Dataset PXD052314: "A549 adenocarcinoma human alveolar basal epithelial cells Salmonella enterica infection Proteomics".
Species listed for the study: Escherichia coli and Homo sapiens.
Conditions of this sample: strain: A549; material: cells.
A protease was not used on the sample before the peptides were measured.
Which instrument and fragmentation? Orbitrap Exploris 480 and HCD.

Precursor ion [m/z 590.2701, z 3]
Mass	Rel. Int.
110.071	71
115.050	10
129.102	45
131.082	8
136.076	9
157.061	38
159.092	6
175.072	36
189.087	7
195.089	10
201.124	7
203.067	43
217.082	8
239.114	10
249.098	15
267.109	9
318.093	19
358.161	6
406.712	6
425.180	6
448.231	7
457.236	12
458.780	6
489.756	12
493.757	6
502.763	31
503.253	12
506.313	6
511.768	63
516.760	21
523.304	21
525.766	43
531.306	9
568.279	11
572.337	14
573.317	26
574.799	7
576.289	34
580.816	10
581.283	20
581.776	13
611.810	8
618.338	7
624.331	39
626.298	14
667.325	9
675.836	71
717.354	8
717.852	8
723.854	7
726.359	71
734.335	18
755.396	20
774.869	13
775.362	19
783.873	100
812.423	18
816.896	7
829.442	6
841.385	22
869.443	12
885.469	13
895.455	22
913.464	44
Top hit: SDDTCSDEKIRMNRV
Estimated probability: 0.99
Other candidates: none close
Calculated mass: 1767.7880 Da; Matched intensity: 38%; Bond coverage: 8 of 14; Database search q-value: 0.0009; From protein: Transitional endoplasmic reticulum ATPase (VCP, P55072); Neutral mass: 1767.788 Da; Stretches of unproven order: K9-V15
Identified fragments: 783.87 = y13²⁺ | 675.84 = y11²⁺ | 726.36 = y12²⁺ | 203.07 = b2 | 624.33 = y10²⁺ | 175.07 = a2 | 841.39 = y14²⁺ | 523.30 = y8²⁺ | 775.36 = y13-NH3²⁺ | 318.09 = b3 | 774.87 = y13-H2O²⁺ | 580.82 = y9²⁺ | 667.33 = y11-NH3²⁺ | 717.85 = y12-NH3²⁺ | 717.35 = y12-H2O²⁺ | 458.78 = y7²⁺